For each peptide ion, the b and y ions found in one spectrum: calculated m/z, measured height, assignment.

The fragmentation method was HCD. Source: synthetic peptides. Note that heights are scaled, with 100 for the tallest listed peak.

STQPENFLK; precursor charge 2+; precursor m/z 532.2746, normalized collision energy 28
- '147.11': 6.0 [y1+]
- '189.09': 10.0 [b2+]
- '260.20': 3.0 [y2+]
- '317.15': 2.0 [b3+]
- '374.21': 4.0 [y6++]
- '407.27': 3.0 [y3+]
- '521.31': 6.0 [y4+]
- '650.35': 3.0 [y5+]
- '747.40': 100.0 [y6+]
- '875.46': 7.0 [y7+]

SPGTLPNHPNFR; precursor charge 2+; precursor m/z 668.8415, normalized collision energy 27
- '175.12': 3.0 [y1+]
- '185.09': 5.0 [b2+]
- '242.11': 4.0 [b3+]
- '322.19': 1.0 [y2+]
- '343.16': 15.0 [b4+]
- '436.23': 1.0 [y3+]
- '441.22': 15.0 [y7++]
- '456.25': 24.0 [b5+]
- '497.76': 9.0 [y8++]
- '533.28': 28.0 [y4+]
- '548.29': 5.0 [y9++]
- '576.80': 22.0 [y10++]
- '625.33': 18.0 [y11++]
- '667.34': 2.0 [b7+]
- '670.34': 7.0 [y5+]
- '784.38': 4.0 [y6+]
- '804.40': 9.0 [b8+]
- '881.44': 100.0 [y7+]
- '994.52': 12.0 [y8+]
- '1095.57': 3.0 [y9+]
- '1152.59': 8.0 [y10+]
- '1162.56': 1.0 [b11+]

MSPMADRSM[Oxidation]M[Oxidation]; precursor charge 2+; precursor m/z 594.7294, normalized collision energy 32
- '166.05': 13.0 [y1+]
- '219.08': 11.0 [b2+]
- '313.09': 2.0 [y2+]
- '316.13': 2.0 [b3+]
- '400.12': 2.0 [y3+]
- '437.17': 2.0 [y7++]
- '485.69': 100.0 [y8++]
- '529.21': 6.0 [y9++]
- '556.22': 5.0 [y4+]
- '671.25': 14.0 [y5+]
- '742.29': 61.0 [y6+]
- '873.33': 39.0 [y7+]
- '970.38': 21.0 [y8+]
- '1023.41': 2.0 [b9+]
- '1057.41': 4.0 [y9+]

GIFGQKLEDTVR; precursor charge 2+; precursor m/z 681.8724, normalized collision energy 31
- '171.11': 10.0 [b2+]
- '175.12': 17.0 [y1+]
- '274.19': 2.0 [y2+]
- '318.18': 10.0 [b3+]
- '375.24': 33.0 [y3+]
- '430.75': 7.0 [y7++]
- '490.26': 17.0 [y4+]
- '494.77': 4.0 [y8++]
- '503.26': 4.0 [b5+]
- '523.29': 29.0 [y9++]
- '596.82': 100.0 [y10++]
- '619.30': 28.0 [y5+]
- '631.36': 2.0 [b6+]
- '653.36': 5.0 [y11++]
- '732.39': 64.0 [y6+]
- '744.44': 7.0 [b7+]
- '860.48': 48.0 [y7+]
- '873.48': 4.0 [b8+]
- '988.51': 20.0 [b9+]
- '1045.56': 48.0 [y9+]
- '1192.63': 24.0 [y10+]

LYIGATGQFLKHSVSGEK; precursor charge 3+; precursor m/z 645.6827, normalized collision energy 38
- '147.11': 77.3 [y1+]
- '277.15': 100.0 [b2+]
- '333.18': 21.7 [y3+]
- '420.21': 60.8 [y4+]
- '519.28': 16.5 [y5+]
- '566.31': 12.4 [y10++]
- '606.31': 41.2 [y6+]
- '630.34': 10.3 [y11++]
- '658.85': 16.5 [y12++]
- '676.37': 6.2 [b7+]
- '709.38': 36.1 [y13++]
- '743.37': 63.9 [y7+]
- '744.89': 9.3 [y14++]
- '773.40': 49.5 [y15++]
- '829.95': 12.4 [y16++]
- '830.45': 21.7 [b16++]
- '871.46': 39.2 [y8+]
- '984.55': 32.0 [y9+]
- '1131.62': 26.8 [y10+]
- '1316.70': 16.5 [y12+]

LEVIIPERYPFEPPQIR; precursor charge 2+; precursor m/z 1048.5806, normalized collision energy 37
- '175.12': 24.0 [y1+]
- '243.13': 67.0 [b2+]
- '288.20': 4.0 [y2+]
- '342.20': 71.0 [b3+]
- '416.26': 1.0 [y3+]
- '455.29': 18.0 [b4+]
- '513.31': 3.0 [y4+]
- '568.37': 3.0 [b5+]
- '610.37': 100.0 [y5+]
- '651.85': 9.0 [y10++]
- '739.41': 1.0 [y6+]
- '764.90': 8.0 [y12++]
- '821.44': 2.0 [y13++]
- '877.98': 2.0 [y14++]
- '886.48': 2.0 [y7+]
- '927.52': 10.0 [y15++]
- '950.57': 5.0 [b8+]
- '983.53': 16.0 [y8+]
- '1113.63': 2.0 [b9+]
- '1146.59': 10.0 [y9+]
- '1357.75': 3.0 [b11+]
- '1486.79': 28.0 [b12+]
- '1528.79': 3.0 [y12+]
- '1922.04': 1.0 [b16+]

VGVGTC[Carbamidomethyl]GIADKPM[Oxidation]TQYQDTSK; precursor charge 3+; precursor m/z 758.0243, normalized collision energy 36
- '147.11': 51.3 [y1+]
- '157.10': 100.0 [b2+]
- '234.14': 60.5 [y2+]
- '256.17': 17.1 [b3+]
- '313.19': 15.8 [b4+]
- '335.19': 77.6 [y3+]
- '450.22': 54.0 [y4+]
- '559.25': 6.6 [y9++]
- '578.28': 35.5 [y5+]
- '607.77': 35.5 [y10++]
- '671.82': 29.0 [y11++]
- '702.34': 5.3 [b14++]
- '729.33': 15.8 [y12++]
- '741.34': 55.3 [y6+]
- '764.85': 39.5 [y13++]
- '766.37': 3.9 [b15++]
- '821.39': 14.5 [y14++]
- '849.90': 36.8 [y15++]
- '869.40': 15.8 [y7+]
- '929.92': 18.4 [y16++]
- '930.43': 14.5 [b10+]
- '969.44': 5.3 [b18++]
- '970.45': 48.7 [y8+]
- '980.44': 3.9 [y17++]
- '1008.95': 11.8 [y18++]
- '1117.48': 10.5 [y9+]
- '1214.54': 84.2 [y10+]
- '1342.63': 9.2 [y11+]
- '1528.69': 11.8 [y13+]

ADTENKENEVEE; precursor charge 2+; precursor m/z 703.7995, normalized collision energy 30
- '148.06': 58.3 [y1+]
- '187.07': 14.6 [b2+]
- '277.10': 39.6 [y2+]
- '288.12': 12.5 [b3+]
- '376.17': 14.6 [y3+]
- '516.22': 47.9 [b9++]
- '531.20': 8.3 [b5+]
- '659.30': 12.5 [b6+]
- '788.34': 14.6 [b7+]
- '902.39': 16.7 [b8+]
- '1031.43': 100.0 [b9+]
- '1130.50': 45.8 [b10+]
- '1259.54': 10.4 [b11+]

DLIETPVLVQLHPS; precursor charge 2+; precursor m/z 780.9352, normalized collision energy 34
- '106.05': 8.0 [y1+]
- '203.10': 28.0 [y2+]
- '229.12': 100.0 [b2+]
- '340.16': 28.0 [y3+]
- '342.20': 38.0 [b3+]
- '453.25': 7.0 [y4+]
- '471.24': 18.0 [b4+]
- '495.29': 18.0 [y9++]
- '545.82': 9.0 [y10++]
- '572.29': 9.0 [b5+]
- '581.30': 15.0 [y5+]
- '669.35': 2.0 [b6+]
- '680.37': 17.0 [y6+]
- '793.46': 16.0 [y7+]
- '881.50': 3.0 [b8+]
- '892.53': 5.0 [y8+]
- '989.58': 69.0 [y9+]
- '1090.63': 19.0 [y10+]
- '1219.67': 15.0 [y11+]

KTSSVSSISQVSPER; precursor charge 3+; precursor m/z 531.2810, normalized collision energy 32
- '175.12': 12.0 [y1+]
- '201.11': 7.0 [y3++]
- '244.63': 5.0 [y4++]
- '304.16': 1.0 [y2+]
- '358.19': 1.0 [y6++]
- '395.72': 2.0 [b8++]
- '401.21': 33.0 [y3+]
- '404.21': 3.0 [b4+]
- '439.23': 7.0 [b9++]
- '488.25': 100.0 [y4+]
- '503.28': 10.0 [b5+]
- '587.31': 79.0 [y5+]
- '590.31': 6.0 [b6+]
- '677.35': 43.0 [b7+]
- '715.37': 26.0 [y6+]
- '790.43': 21.0 [b8+]
- '802.41': 45.0 [y7+]
- '877.46': 6.0 [b9+]
- '915.49': 1.0 [y8+]
- '1005.52': 17.0 [b10+]